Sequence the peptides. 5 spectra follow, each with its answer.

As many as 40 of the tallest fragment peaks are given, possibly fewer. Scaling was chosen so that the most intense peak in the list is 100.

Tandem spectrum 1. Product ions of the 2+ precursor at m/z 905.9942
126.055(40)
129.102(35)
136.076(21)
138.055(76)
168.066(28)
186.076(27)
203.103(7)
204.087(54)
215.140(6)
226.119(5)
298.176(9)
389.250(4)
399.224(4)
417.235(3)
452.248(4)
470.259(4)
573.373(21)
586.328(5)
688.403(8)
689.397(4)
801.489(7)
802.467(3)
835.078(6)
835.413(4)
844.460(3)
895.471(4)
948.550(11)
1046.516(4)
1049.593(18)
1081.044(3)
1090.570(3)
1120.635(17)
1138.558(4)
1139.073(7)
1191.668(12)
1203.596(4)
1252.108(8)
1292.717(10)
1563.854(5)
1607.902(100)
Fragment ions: 138.055 -> oxonium HexNAc fragment, 168.066 -> oxonium HexNAc-2H2O, 186.076 -> oxonium HexNAc-H2O, 203.103 -> b2+, 204.087 -> oxonium HexNAc, 215.140 -> internal-TL, 298.176 -> b3-H2O+, 389.250 -> y3+, 399.224 -> b4-H2O+, 417.235 -> b4+, 470.259 -> b5-H2O+, 573.373 -> y5+, 688.403 -> y6+, 801.489 -> y7+, 948.550 -> y8+, 1049.593 -> y9+, 1120.635 -> y10+, 1191.668 -> y11+, 1292.717 -> y12+, 1607.902 -> Y0+
Best candidate: TTLTAATFIDAIITR + O-linked sugar of composition HexNAc1 (+203.079 Da) (site open) (0.90)

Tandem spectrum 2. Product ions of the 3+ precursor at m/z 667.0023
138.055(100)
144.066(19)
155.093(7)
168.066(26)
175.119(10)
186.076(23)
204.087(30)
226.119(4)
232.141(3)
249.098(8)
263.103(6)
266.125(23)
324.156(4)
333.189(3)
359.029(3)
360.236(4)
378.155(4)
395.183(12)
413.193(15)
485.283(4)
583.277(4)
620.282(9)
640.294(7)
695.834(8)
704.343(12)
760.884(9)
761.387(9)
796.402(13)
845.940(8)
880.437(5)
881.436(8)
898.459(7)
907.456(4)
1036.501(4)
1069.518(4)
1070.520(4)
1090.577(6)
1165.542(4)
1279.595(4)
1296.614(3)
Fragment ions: 138.055 -> oxonium HexNAc fragment, 144.066 -> oxonium HexNAc fragment, 168.066 -> oxonium HexNAc-2H2O, 186.076 -> oxonium HexNAc-H2O, 204.087 -> oxonium HexNAc, 249.098 -> b2-NH3+, 266.125 -> b2+, 324.156 -> b5++, 395.183 -> b3-H2O+, 413.193 -> b3+, 583.277 -> b9++, 640.294 -> b10++, 695.834 -> b11-NH3++, 704.343 -> b11++, 760.884 -> b12++, 761.387 -> b12++ isotope, 796.402 -> b13++, 845.940 -> b14++, 898.459 -> Y0++, 907.456 -> b7+, 1036.501 -> b8+, 1165.542 -> b9+, 1279.595 -> b10+
Best candidate: HQFPHFLEENKIAVS(O-HexNAc1) (0.90)

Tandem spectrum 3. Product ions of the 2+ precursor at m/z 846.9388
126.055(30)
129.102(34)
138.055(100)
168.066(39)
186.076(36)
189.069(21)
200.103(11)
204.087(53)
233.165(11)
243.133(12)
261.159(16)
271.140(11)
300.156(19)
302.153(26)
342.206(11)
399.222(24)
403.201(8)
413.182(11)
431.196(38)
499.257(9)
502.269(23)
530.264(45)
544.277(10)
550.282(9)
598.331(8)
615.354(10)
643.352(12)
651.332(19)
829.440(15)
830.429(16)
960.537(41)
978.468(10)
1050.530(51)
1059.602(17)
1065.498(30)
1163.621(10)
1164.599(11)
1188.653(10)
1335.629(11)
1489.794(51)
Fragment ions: 129.102 -> y1-H2O+, 138.055 -> oxonium HexNAc fragment, 168.066 -> oxonium HexNAc-2H2O, 186.076 -> oxonium HexNAc-H2O, 189.069 -> b2+, 204.087 -> oxonium HexNAc, 243.133 -> internal-LE, 261.159 -> y2+, 300.156 -> internal-GLE, 302.153 -> b3+, 399.222 -> internal-GLEV, 403.201 -> a4+, 413.182 -> b4-H2O+, 431.196 -> b4+, 502.269 -> a5+, 530.264 -> b5+, 550.282 -> y5+, 615.354 -> a6+, 643.352 -> b6+, 651.332 -> y6+, 829.440 -> y8-H2O+, 830.429 -> y8-NH3+, 960.537 -> y9+, 1059.602 -> y10+, 1188.653 -> y11+, 1489.794 -> Y0+
Best candidate: MGLEVIPVTSTTNK and O-linked sugar of composition HexNAc1 (+203.079 Da), position not fixed by the fragments (0.90)

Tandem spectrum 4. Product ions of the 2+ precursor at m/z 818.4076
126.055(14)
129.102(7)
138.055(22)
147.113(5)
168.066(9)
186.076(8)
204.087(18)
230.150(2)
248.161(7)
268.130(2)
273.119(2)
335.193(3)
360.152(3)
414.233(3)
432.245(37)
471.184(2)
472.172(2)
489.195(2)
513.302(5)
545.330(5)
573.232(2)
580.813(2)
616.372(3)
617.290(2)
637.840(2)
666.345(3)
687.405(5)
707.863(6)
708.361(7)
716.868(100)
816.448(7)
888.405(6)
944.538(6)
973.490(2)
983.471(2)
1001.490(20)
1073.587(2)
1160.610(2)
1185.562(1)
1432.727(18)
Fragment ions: 129.102 -> y1-H2O+, 138.055 -> oxonium HexNAc fragment, 147.113 -> y1+, 168.066 -> oxonium HexNAc-2H2O, 186.076 -> oxonium HexNAc-H2O, 204.087 -> oxonium HexNAc, 230.150 -> y2-H2O+, 248.161 -> y2+, 273.119 -> b3+, 335.193 -> y3+, 360.152 -> b4+, 414.233 -> y4-H2O+, 432.245 -> y4+, 471.184 -> b5-H2O+, 472.172 -> b5-NH3+, 489.195 -> b5+, 545.330 -> y5+, 580.813 -> y11++, 616.372 -> y6+, 617.290 -> b6+, 637.840 -> y12++, 666.345 -> y13++, 687.405 -> y7+, 716.868 -> Y0++, 816.448 -> y8+, 888.405 -> b9+, 944.538 -> y9+, 973.490 -> a10+, 983.471 -> b10-H2O+, 1001.490 -> b10+, 1073.587 -> y10+, 1160.610 -> y11+, 1432.727 -> Y0+
Best candidate: TGNSEKEAALPSTK, carrying O-linked sugar of composition HexNAc1 (+203.079 Da) at an undetermined site (0.90)

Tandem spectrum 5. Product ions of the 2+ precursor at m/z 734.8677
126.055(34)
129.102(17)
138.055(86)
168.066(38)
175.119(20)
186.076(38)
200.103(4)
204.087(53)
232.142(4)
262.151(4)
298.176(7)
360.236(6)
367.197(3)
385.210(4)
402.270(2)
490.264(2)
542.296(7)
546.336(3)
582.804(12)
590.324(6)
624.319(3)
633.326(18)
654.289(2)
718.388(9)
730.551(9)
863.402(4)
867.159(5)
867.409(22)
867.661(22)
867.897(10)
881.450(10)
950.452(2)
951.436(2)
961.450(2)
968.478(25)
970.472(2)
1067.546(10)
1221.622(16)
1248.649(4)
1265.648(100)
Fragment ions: 138.055 -> oxonium HexNAc fragment, 168.066 -> oxonium HexNAc-2H2O, 175.119 -> y1+, 186.076 -> oxonium HexNAc-H2O, 204.087 -> oxonium HexNAc, 262.151 -> y2+, 298.176 -> b3+, 367.197 -> b4-H2O+, 385.210 -> b4+, 582.804 -> y10++, 590.324 -> y5+, 633.326 -> Y0++, 718.388 -> y6+, 881.450 -> y7+, 968.478 -> y8+, 1067.546 -> y9+, 1265.648 -> Y0+
Best candidate: TPVSYQNTISR plus O-linked sugar of composition HexNAc1 (+203.079 Da), site not determined (0.90)

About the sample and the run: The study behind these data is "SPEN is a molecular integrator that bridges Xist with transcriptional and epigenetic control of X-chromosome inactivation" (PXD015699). The sample is from Mus musculus. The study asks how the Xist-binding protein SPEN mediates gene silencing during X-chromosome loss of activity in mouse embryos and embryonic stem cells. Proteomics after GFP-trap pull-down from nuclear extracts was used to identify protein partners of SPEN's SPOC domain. Digested with trypsin. Fragment spectra were generated by HCD and measured on Q Exactive HF-X.